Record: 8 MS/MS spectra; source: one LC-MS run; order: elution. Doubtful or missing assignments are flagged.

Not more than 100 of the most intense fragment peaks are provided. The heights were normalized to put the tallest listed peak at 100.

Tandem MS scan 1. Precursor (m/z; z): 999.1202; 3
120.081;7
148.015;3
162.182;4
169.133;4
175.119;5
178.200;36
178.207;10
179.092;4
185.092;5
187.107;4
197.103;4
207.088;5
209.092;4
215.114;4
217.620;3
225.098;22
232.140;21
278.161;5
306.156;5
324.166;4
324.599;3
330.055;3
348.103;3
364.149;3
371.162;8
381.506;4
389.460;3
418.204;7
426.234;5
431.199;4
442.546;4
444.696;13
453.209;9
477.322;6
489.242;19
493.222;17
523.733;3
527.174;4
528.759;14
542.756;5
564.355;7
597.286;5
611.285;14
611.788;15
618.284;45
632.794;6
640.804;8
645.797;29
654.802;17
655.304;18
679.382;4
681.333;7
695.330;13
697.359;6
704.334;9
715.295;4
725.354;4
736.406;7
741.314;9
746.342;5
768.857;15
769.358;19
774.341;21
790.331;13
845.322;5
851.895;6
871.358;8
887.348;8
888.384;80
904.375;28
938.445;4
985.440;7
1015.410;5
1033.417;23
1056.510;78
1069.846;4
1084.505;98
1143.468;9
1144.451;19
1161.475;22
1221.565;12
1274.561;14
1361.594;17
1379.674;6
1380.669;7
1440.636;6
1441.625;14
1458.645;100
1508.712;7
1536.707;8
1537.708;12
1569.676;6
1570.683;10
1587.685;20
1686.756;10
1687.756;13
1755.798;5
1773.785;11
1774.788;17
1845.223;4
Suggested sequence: unidentified

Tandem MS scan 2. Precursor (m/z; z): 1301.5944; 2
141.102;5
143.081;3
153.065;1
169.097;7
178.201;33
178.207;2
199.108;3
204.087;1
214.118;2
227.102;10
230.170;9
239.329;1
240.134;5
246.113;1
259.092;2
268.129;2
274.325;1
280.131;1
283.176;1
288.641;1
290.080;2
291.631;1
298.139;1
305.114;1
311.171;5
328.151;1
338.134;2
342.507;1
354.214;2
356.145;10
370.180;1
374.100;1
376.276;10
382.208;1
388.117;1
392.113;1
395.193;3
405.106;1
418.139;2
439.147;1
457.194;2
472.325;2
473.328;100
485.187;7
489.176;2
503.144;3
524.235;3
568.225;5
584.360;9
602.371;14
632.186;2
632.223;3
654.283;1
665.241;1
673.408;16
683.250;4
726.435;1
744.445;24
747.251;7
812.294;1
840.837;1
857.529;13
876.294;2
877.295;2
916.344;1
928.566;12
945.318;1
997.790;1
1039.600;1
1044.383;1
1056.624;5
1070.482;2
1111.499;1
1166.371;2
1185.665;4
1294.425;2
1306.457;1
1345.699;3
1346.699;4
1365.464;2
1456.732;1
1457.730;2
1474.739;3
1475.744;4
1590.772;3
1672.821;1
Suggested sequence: AAAPAPEEEM(+15.99)DEC(+57.02)EQALAAEPK(+229.16) (highly likely)
Molecular formula: C105[13C]4H173N26[15N]O42S2; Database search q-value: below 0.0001
Annotation: 376.28 y1, 473.33 y2, 602.37 y3, 673.41 y4, 744.45 y5, 857.53 y6, 928.57 y7, 1056.62 y8, 1185.67 y9, 1345.70 y10, 1474.74 y11, 143.08 b2, 214.12 b3, 311.17 b4, 382.21 b5, 584.36 y3-H2O, 726.44 y5-H2O, 1039.60 y8-NH3, 1456.73 y11-H2O, 283.18 a4, 354.21 a5, 141.10 int AP-CO, 169.10 int AP, 199.11 int PE-CO, 227.10 int PE, 240.13 int AAP, 259.09 int EE, 280.13 int APE-H2O, 290.08 int EC(+57.02), 298.14 int APE, 338.13 int PEE-H2O, 356.15 int PEE, 374.10 int EM(+15.99)D-H2O, 392.11 int EM(+15.99)D, 395.19 int PAPE, 405.11 int DEC(+57.02), 418.14 int C(+57.02)EQ, 485.19 int PEEE, 489.18 int C(+57.02)EQA, 524.24 int PAPEE, 632.22 int PEEEM(+15.99), 747.25 int PEEEM(+15.99)D, 230.17 whole tag, 1346.70 y10 M+1, 1457.73 y11-H2O M+1, 1475.74 y11 M+1

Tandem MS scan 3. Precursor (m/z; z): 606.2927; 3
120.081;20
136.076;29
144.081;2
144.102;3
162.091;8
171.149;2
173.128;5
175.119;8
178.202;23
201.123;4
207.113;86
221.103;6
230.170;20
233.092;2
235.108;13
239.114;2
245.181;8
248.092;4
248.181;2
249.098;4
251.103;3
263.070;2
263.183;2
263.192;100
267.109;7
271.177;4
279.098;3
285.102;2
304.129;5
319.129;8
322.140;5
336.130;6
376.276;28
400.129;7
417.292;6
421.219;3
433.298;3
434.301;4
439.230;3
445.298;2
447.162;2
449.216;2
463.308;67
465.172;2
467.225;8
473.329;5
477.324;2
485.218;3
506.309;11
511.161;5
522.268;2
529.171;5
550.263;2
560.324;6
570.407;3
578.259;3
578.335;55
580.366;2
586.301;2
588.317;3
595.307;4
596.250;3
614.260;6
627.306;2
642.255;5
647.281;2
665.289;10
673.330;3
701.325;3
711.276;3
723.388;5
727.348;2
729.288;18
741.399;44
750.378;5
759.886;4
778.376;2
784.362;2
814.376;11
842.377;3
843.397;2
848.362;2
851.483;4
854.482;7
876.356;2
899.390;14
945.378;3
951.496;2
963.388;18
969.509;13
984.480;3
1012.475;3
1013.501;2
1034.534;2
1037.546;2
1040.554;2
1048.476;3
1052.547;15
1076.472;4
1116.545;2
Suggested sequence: SFSLEHM(+15.99)DIYDSK(+229.16) (almost certain)
Molecular formula: C77[13C]4H122N17[15N]O27S; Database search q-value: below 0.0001
Annotation: 376.28 y1, 463.31 y2, 578.34 y3, 741.40 y4, 854.48 y5, 969.51 y6, 1116.55 y7, 627.31 y8²⁺, 235.11 b2, 322.14 b3, 701.33 b6, 848.36 b7, 963.39 b8, 1076.47 b9, 445.30 y2-H2O, 560.32 y3-H2O, 723.39 y4-H2O, 951.50 y6-H2O, 1052.55 y7-CH4SO, 550.26 y7-NH3²⁺, 595.31 y8-CH4SO²⁺, 304.13 b3-H2O, 784.36 b7-CH4SO, 899.39 b8-CH4SO, 945.38 b8-H2O, 1012.48 b9-CH4SO, 207.11 a2, 673.33 a6, 1048.48 a9, 173.13 int SL-CO, 201.12 int SL, 239.11 int EH-CO, 249.10 int EH-H2O, 251.10 int YD-CO, 263.07 int M(+15.99)D, 267.11 int EH, 279.10 int YD, 285.10 int HM(+15.99), 400.13 int HM(+15.99)D, 467.23 int SLEH, 529.17 int EHM(+15.99)D, 120.08 immonium F, 136.08 immonium Y, 230.17 whole tag

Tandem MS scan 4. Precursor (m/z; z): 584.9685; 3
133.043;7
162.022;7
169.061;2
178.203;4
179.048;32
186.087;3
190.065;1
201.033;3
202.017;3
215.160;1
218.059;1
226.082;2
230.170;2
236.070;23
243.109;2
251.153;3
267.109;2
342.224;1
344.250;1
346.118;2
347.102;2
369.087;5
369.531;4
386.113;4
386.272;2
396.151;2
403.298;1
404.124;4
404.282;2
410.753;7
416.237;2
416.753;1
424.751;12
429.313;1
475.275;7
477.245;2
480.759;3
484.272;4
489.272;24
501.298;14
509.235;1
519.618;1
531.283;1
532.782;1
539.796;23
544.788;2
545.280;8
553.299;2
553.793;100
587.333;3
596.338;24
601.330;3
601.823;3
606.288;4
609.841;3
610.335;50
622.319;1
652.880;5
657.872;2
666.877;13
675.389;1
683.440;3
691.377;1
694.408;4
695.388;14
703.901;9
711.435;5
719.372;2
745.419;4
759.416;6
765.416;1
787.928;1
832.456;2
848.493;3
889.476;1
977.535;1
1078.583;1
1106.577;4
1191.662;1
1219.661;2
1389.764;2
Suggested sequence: (+229.16)-RDPLHEELLGQGC(+57.02) (almost certain)
Molecular formula: C71[13C]4H122N21[15N]O24S; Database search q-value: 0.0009; Cleavage: one end was not made by the enzyme
Annotation: 179.05 y1, 236.07 y2, 386.27 b1, 501.30 b2, 251.15 b2²⁺, 711.44 b4, 848.49 b5, 424.75 b5²⁺, 977.54 b6, 489.27 b6²⁺, 1106.58 b7, 553.79 b7²⁺, 1219.66 b8, 610.34 b8²⁺, 666.88 b9²⁺, 1389.76 b10, 695.39 b10²⁺, 759.42 b11²⁺, 787.93 b12²⁺, 218.06 y2-H2O, 346.12 y3-H2O, 347.10 y3-NH3, 404.12 y4-NH3, 484.27 b2-NH3, 694.41 b4-NH3, 416.24 b5-NH3²⁺, 480.76 b6-NH3²⁺, 544.79 b7-H2O²⁺, 545.28 b7-NH3²⁺, 601.33 b8-H2O²⁺, 601.82 b8-NH3²⁺, 657.87 b9-H2O²⁺, 683.44 a4, 1078.58 a7, 1191.66 a8, 186.09 int GQ, 243.11 int GQG, 267.11 int HE, 396.15 int HEE, 477.25 int PLHE, 509.24 int LHEE, 606.29 int PLHEE, 719.37 int PLHEEL, 133.04 immonium C(cam), 230.17 whole tag

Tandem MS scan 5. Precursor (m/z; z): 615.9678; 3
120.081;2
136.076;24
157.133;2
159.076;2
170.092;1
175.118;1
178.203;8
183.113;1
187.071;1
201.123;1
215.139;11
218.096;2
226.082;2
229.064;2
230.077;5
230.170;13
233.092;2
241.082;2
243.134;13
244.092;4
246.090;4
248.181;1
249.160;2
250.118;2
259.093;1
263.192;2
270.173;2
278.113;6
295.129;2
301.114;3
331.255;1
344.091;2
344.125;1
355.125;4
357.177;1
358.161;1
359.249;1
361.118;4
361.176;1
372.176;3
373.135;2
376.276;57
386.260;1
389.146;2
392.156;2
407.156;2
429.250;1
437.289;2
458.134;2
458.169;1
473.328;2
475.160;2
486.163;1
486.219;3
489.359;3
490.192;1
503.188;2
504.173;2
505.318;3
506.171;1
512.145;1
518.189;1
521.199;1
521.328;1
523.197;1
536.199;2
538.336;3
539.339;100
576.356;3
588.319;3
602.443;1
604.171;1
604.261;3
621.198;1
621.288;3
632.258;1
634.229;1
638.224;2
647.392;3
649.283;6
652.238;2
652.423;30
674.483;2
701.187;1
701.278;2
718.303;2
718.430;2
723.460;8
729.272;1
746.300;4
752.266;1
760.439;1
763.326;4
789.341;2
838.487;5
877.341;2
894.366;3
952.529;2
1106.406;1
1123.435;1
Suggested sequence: LEENYNMNDALYK(+229.16) (almost certain)
Molecular formula: C78[13C]4H125N18[15N]O27S; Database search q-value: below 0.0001
Annotation: 376.28 y1, 539.34 y2, 270.17 y2²⁺, 652.42 y3, 723.46 y4, 838.49 y5, 952.53 y6, 243.13 b2, 372.18 b3, 486.22 b4, 649.28 b5, 763.33 b6, 894.37 b7, 1123.44 b9, 359.25 y1-NH3, 521.33 y2-H2O, 632.26 b5-NH3, 746.30 b6-NH3, 877.34 b7-NH3, 1106.41 b9-NH3, 215.14 a2, 621.29 a5, 159.08 int DA-CO, 187.07 int DA, 218.10 int NM-CO, 226.08 int EN-H2O, 230.08 int ND, 241.08 int EE-H2O, 244.09 int EN, 246.09 int NM, 250.12 int NY-CO, 259.09 int EE, 278.11 int NY, 301.11 int NDA, 355.13 int EEN-H2O, 361.12 int MND, 373.14 int EEN, 389.15 int ENY-H2O, 392.16 int NYN, 407.16 int ENY, 475.16 int NMND, 521.20 int ENYN, 523.20 int NYNM, 536.20 int EENY, 136.08 immonium Y, 230.17 whole tag

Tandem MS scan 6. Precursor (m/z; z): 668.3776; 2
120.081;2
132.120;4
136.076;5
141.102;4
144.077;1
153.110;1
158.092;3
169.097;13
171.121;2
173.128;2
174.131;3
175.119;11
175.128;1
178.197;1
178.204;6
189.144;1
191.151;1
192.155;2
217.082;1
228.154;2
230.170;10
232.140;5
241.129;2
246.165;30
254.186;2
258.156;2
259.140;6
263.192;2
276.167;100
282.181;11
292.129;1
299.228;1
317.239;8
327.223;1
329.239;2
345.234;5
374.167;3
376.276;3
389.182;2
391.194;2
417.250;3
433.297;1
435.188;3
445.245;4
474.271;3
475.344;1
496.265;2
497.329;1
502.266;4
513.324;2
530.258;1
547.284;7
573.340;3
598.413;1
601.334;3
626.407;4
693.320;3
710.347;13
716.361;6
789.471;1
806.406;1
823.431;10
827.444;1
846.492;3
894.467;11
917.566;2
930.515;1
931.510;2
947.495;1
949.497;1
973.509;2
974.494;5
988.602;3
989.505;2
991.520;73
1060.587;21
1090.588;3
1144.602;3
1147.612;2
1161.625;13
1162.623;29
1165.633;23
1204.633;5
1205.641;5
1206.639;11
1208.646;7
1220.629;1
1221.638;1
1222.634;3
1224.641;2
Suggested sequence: no reliable match

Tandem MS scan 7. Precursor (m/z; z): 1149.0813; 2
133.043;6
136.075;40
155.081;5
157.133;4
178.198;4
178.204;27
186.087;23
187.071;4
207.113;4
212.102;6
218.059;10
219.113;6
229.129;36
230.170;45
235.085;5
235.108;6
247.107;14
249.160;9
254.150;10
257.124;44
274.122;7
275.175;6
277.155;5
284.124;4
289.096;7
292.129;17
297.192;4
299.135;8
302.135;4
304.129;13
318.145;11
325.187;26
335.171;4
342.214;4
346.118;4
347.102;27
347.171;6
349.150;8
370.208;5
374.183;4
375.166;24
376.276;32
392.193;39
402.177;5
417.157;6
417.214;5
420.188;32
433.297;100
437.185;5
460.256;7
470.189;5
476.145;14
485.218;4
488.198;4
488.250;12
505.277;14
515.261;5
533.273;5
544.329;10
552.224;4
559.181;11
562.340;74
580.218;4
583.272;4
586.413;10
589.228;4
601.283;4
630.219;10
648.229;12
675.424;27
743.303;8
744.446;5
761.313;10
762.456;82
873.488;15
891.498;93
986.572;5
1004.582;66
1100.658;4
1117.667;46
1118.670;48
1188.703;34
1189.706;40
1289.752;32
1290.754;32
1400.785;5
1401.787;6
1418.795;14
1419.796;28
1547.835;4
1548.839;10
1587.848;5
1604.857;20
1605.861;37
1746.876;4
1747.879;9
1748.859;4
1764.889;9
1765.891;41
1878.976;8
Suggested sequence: GAGAYIC(+57.02)GEETALIESIEGK(+229.16) (almost certain)
Molecular formula: C96[13C]4H162N23[15N]O35S; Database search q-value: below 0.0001
Annotation: 376.28 y1, 433.30 y2, 562.34 y3, 675.42 y4, 762.46 y5, 891.50 y6, 1004.58 y7, 1117.67 y8, 1188.70 y9, 1289.75 y10, 1418.80 y11, 1547.84 y12, 1604.86 y13, 1764.89 y14, 186.09 b3, 257.12 b4, 420.19 b5, 533.27 b6, 544.33 y3-H2O, 744.45 y5-H2O, 873.49 y6-H2O, 986.57 y7-H2O, 1400.79 y11-H2O, 1746.88 y14-H2O, 402.18 b5-H2O, 515.26 b6-H2O, 229.13 a4, 392.19 a5, 505.28 a6, 187.07 int GE, 207.11 int AY-CO, 218.06 int C(+57.02)G, 235.11 int AY, 249.16 int YI-CO, 274.12 int IC(+57.02), 277.16 int YI, 284.12 int ETA-H2O, 292.13 int GAY, 302.14 int ETA, 347.10 int C(+57.02)GE, 437.19 int YIC(+57.02), 476.15 int C(+57.02)GEE, 133.04 immonium C(cam), 136.08 immonium Y, 230.17 whole tag, 1118.67 y8 M+1, 1189.71 y9 M+1, 1290.75 y10 M+1, 1401.79 y11-H2O M+1, 1605.86 y13 M+1

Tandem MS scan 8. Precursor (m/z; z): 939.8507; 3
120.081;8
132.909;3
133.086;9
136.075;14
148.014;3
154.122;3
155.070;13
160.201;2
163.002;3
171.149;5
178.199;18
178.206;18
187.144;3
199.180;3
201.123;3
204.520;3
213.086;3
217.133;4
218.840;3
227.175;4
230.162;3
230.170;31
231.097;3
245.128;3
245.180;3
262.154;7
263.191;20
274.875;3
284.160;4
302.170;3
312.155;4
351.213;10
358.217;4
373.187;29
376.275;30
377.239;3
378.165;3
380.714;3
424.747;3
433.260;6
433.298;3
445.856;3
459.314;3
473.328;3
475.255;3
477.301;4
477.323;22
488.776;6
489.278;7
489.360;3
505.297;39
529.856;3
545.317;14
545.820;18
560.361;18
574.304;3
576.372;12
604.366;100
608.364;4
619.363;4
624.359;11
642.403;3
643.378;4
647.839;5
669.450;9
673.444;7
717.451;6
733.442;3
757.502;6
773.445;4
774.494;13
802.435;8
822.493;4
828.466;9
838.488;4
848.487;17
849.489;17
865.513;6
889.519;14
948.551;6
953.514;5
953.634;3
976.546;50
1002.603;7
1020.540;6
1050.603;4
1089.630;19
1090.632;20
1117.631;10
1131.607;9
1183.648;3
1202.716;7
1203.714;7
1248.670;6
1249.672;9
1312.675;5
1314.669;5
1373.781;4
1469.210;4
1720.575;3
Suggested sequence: (+229.16)-FQVPFQLLTSLMDIDTLM(+15.99)TK(+229.16) picked at isotope +2 (more likely than not); (+229.16)-FQVPFQLLTSLM(+15.99)DIDTLMTK(+229.16) picked at isotope +2 (less likely)
Too few site-determining ions to place the modification firmly.
Annotation under the best match: 376.28 y1, 477.32 y2, 624.36 y3, 838.49 y5, 953.51 y6, 1312.68 y9, 377.24 b1, 505.30 b2, 604.37 b3, 848.49 b5, 976.55 b6, 1089.63 b7, 1202.72 b8, 459.31 y2-H2O, 230.16 y2-H2O²⁺, 560.36 y3-CH4SO, 673.44 y4-CH4SO, 774.49 y5-CH4SO, 889.52 y6-CH4SO, 1002.60 y7-CH4SO, 1117.63 y8-CH4SO, 1248.67 y9-CH4SO, 647.84 y9-H2O²⁺, 477.30 a2, 576.37 a3, 948.55 a6, 284.16 int LTS-H2O, 302.17 int LTS, 373.19 int PFQ, 120.08 immonium F, 230.17 whole tag, 849.49 b5 M+1, 1090.63 b7 M+1, 1203.71 b8 M+1, 1249.67 y9-CH4SO M+1

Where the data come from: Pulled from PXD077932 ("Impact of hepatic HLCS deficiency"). Sample origin: Mus musculus. The sample: run type: fraction series; material: liver; genotype: Hlcs floxed; time: 24 h fasted; tmt mix: eGFP-injected control and iCre-injected Hlcs liver knockout; fraction: 23. For digestion, trypsin was used. Tandem mass spectra were obtained on Orbitrap Fusion Lumos by means of HCD fragmentation.